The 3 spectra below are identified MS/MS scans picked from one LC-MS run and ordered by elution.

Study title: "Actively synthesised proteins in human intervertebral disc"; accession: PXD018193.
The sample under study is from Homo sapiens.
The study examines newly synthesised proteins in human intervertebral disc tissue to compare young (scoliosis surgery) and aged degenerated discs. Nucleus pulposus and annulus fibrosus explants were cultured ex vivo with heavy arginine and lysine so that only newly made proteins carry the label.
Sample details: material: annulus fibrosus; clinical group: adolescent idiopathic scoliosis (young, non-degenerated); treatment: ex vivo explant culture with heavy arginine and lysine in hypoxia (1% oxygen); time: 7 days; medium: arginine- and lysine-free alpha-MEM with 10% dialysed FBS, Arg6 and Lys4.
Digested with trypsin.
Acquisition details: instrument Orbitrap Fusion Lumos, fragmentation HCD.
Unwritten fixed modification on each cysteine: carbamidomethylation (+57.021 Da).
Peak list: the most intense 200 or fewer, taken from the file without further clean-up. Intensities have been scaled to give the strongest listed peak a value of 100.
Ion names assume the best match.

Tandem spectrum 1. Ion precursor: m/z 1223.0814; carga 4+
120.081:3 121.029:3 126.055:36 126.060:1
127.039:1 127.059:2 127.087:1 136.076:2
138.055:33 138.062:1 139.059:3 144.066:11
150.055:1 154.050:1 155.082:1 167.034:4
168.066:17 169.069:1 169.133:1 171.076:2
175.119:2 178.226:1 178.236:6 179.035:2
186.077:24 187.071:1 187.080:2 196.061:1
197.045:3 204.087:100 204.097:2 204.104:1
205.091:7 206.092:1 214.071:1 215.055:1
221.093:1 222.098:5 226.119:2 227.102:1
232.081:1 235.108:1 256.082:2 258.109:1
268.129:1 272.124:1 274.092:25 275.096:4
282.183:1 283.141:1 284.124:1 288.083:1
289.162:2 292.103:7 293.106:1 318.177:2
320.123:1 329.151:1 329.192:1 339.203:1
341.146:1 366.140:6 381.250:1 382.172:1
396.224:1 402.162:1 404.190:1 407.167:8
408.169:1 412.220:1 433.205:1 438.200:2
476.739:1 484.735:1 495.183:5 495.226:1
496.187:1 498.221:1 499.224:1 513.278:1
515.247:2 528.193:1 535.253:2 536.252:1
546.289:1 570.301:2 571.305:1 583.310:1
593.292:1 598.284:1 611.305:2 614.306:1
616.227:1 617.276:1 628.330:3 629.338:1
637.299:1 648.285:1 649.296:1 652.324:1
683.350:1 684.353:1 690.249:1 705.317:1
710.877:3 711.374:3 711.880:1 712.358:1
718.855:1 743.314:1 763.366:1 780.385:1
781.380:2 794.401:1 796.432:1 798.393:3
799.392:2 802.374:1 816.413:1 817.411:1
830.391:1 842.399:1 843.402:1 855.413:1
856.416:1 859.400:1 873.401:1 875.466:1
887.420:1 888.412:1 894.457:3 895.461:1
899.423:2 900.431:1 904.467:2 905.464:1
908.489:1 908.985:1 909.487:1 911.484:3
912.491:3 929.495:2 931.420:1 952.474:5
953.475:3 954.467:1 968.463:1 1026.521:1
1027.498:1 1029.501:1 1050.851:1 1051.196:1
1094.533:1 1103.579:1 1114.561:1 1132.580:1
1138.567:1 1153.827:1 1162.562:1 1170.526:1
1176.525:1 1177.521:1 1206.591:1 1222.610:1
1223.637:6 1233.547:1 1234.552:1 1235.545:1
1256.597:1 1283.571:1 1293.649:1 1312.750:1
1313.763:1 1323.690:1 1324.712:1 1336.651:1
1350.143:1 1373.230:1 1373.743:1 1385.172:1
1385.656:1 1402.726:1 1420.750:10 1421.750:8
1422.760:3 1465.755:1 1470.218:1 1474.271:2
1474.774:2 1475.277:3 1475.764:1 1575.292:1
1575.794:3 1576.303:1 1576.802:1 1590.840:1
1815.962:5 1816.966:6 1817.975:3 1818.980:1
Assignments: 318.18 (y(3)); 433.21 (y(4)); 683.35 (y(6)); 570.30 (y(10)^2); 1323.69 (y(12)); 1420.75 (y(13)); 710.88 (y(13)^2); 1815.96 (y(17)); 515.25 (b(5)); 628.33 (b(6)); 816.41 (b(8)); 929.50 (b(9)); 611.31 (b(6)-NH3); 712.36 (b(7)-NH3); 798.39 (b(8)-H2O); 911.48 (b(9)-H2O); 138.06 (ox HexNAc fragment); 144.07 (ox HexNAc fragment); 168.07 (ox HexNAc-2H2O); 186.08 (ox HexNAc-H2O); 204.09 (ox HexNAc); 366.14 (ox HexHexNAc); 528.19 (ox Hex2HexNAc); 1474.27 (Y1^2); 1575.79 (Y2^2); 187.07 (int(AD)); 226.12 (int(PQ)); 283.14 (int(PQG)); 339.20 (int(IPQ)); 396.22 (int(IPQG)); 402.16 (int(ADTN)); 139.06 (ox HexNAc fragment+i); 169.07 (ox HexNAc-2H2O+i); 187.08 (ox HexNAc-H2O+i); 205.09 (ox HexNAc+i); 206.09 (ox HexNAc+2i); 629.34 (b(6)+i); 684.35 (y(6)+i); 711.37 (y(13)^2+i); 711.88 (y(13)^2+2i); 799.39 (b(8)-H2O+i); 817.41 (b(8)+i); 912.49 (b(9)-H2O+i); 1421.75 (y(13)+i); 1422.76 (y(13)+2i); 1474.77 (Y1^2+i); 1475.28 (Y1^2+2i); 1576.30 (Y2^2+i); 1576.80 (Y2^2+2i); 1816.97 (y(17)+i); 1817.98 (y(17)+2i); 1818.98 (y(17)+3i)
Sequence: IADTNITSIPQGLPPSLTELHLDGNK plus an N-glycan near 2143 Da; its composition is open, taking the precursor as the M+2 isotope peak (fairly confident)

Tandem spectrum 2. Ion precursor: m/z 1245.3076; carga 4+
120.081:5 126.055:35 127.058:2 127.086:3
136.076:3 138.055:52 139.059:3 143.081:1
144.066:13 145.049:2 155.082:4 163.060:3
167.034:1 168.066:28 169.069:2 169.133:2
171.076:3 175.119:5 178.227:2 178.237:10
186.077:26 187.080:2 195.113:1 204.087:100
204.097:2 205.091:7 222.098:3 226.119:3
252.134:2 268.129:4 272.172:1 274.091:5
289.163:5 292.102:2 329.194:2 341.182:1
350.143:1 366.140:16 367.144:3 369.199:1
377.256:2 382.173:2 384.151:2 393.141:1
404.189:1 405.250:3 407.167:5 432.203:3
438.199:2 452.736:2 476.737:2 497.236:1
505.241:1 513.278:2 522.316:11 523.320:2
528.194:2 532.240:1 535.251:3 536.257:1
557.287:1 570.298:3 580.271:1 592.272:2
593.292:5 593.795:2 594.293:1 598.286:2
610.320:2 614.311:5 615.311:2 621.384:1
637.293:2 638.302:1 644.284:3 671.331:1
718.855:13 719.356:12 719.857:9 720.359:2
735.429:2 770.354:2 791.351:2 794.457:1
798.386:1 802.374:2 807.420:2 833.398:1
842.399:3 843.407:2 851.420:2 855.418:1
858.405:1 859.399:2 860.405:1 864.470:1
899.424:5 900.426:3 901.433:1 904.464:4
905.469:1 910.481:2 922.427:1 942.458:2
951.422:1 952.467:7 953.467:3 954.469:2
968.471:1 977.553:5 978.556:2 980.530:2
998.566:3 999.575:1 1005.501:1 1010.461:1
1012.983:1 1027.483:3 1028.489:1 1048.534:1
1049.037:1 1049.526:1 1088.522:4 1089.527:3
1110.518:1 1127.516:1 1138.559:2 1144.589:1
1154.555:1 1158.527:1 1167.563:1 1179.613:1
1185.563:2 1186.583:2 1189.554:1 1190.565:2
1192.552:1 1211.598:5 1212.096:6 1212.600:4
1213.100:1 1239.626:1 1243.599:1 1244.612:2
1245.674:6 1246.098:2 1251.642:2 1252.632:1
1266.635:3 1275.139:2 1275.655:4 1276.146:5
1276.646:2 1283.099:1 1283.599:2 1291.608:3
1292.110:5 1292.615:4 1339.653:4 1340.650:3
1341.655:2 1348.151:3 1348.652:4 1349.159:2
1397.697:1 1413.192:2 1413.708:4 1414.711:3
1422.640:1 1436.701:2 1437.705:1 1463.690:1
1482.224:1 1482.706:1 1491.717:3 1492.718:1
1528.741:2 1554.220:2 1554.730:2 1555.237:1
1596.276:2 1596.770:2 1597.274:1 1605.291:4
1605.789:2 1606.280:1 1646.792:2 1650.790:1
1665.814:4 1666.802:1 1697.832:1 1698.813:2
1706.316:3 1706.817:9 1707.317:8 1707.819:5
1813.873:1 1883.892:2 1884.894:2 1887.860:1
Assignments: 175.12 (y(1)); 522.32 (y(4)); 735.43 (y(6)); 864.47 (y(7)); 977.55 (y(8)); 1266.64 (y(11)); 1413.71 (y(12)); 1528.74 (y(13)); 1665.81 (y(14)); 1883.89 (y(16)); 942.46 (y(16)^2); 1048.53 (y(18)^2); 1211.60 (y(21)^2); 1291.61 (y(22)^2); 1348.15 (y(23)^2); 1339.65 (y(23)-NH3^2); 268.13 (b(3)-NH3); 610.32 (b(6)-NH3); 770.35 (b(7)-NH3); 138.06 (ox HexNAc fragment); 144.07 (ox HexNAc fragment); 168.07 (ox HexNAc-2H2O); 186.08 (ox HexNAc-H2O); 204.09 (ox HexNAc); 366.14 (ox HexHexNAc); 528.19 (ox Hex2HexNAc); 1186.58 (Y1+Fuc^3); 1706.32 (Y1^2); 120.08 (immonium F); 139.06 (ox HexNAc fragment+i); 169.07 (ox HexNAc-2H2O+i); 187.08 (ox HexNAc-H2O+i); 205.09 (ox HexNAc+i); 367.14 (ox HexHexNAc+i); 523.32 (y(4)+i); 978.56 (y(8)+i); 1049.04 (y(18)^2+i); 1212.10 (y(21)^2+i); 1212.60 (y(21)^2+2i); 1213.10 (y(21)^2+3i); 1292.11 (y(22)^2+i); 1292.62 (y(22)^2+2i); 1348.65 (y(23)^2+i); 1349.16 (y(23)^2+2i); 1414.71 (y(12)+i); 1706.82 (Y1^2+i); 1707.32 (Y1^2+2i); 1707.82 (Y1^2+3i); 1884.89 (y(16)+i)
Sequence: INGTQICPNDLVAFHDFSSDLENVPHLR, glycosylated (about 1769 Da of glycan, composition uncertain), taking the precursor as the M+1 isotope peak (fairly confident)

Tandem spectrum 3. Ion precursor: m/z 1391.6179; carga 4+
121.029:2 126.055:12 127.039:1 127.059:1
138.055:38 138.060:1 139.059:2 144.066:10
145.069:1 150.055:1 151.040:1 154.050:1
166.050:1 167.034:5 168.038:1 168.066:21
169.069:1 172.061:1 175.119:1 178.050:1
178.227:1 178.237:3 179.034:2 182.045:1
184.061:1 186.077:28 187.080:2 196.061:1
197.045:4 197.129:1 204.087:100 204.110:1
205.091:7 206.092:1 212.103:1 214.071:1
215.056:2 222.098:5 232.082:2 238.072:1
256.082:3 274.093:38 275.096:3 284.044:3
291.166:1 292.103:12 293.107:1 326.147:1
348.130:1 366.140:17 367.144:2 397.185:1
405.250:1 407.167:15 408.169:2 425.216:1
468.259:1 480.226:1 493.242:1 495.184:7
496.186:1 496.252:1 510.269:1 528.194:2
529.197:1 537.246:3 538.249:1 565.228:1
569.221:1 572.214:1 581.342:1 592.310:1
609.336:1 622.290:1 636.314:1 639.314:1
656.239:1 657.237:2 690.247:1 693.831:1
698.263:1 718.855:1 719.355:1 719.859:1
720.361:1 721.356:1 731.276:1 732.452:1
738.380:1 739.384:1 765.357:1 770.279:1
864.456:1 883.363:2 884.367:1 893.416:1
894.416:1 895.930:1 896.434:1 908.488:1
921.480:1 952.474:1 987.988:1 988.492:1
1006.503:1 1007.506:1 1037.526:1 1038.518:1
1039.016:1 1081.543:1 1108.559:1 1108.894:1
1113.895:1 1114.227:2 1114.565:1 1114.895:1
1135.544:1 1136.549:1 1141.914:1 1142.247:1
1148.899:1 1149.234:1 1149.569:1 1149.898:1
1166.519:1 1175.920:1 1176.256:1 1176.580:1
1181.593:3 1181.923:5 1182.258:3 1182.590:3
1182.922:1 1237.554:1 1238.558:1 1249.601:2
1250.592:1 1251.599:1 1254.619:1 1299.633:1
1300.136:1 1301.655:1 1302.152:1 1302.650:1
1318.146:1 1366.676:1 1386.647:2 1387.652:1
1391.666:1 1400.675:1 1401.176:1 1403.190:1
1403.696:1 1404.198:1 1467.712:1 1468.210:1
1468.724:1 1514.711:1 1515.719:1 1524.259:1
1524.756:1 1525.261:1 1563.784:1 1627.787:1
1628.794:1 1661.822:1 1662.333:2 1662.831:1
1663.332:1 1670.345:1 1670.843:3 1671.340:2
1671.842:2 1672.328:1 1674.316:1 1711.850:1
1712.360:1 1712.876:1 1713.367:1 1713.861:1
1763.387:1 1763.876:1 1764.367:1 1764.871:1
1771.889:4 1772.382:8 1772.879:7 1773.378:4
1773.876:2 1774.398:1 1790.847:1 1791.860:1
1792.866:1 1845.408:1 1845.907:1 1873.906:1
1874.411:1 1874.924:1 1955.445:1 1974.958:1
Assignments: 537.25 (y(5)); 636.31 (y(6)); 893.42 (y(8)); 1386.65 (y(12)); 496.25 (b(5)); 738.38 (b(7)); 468.26 (a(5)); 138.06 (ox HexNAc fragment); 144.07 (ox HexNAc fragment); 168.07 (ox HexNAc-2H2O); 186.08 (ox HexNAc-H2O); 204.09 (ox HexNAc); 366.14 (ox HexHexNAc); 528.19 (ox Hex2HexNAc); 1181.59 (Y1^3); 1670.35 (Y0^2); 1771.89 (Y1^2); 212.10 (int(PN)); 326.15 (int(PNN)); 397.19 (int(PNNA)); 510.27 (int(PNNAL)); 639.31 (int(PNNALE)); 139.06 (ox HexNAc fragment+i); 145.07 (ox HexNAc fragment+i); 169.07 (ox HexNAc-2H2O+i); 187.08 (ox HexNAc-H2O+i); 205.09 (ox HexNAc+i); 206.09 (ox HexNAc+2i); 367.14 (ox HexHexNAc+i); 529.20 (ox Hex2HexNAc+i); 538.25 (y(5)+i); 739.38 (b(7)+i); 894.42 (y(8)+i); 1181.92 (Y1^3+i); 1182.26 (Y1^3+2i); 1182.59 (Y1^3+3i); 1387.65 (y(12)+i); 1670.84 (Y0^2+i); 1671.34 (Y0^2+2i); 1671.84 (Y0^2+3i); 1772.38 (Y1^2+i); 1772.88 (Y1^2+2i); 1773.38 (Y1^2+3i)
Sequence: VPNNALEGLENLTALYLQHNEIQEVGSSMR with an N-glycan of about 2223 Da, composition not settled, taking the precursor as the M+1 isotope peak (fairly confident)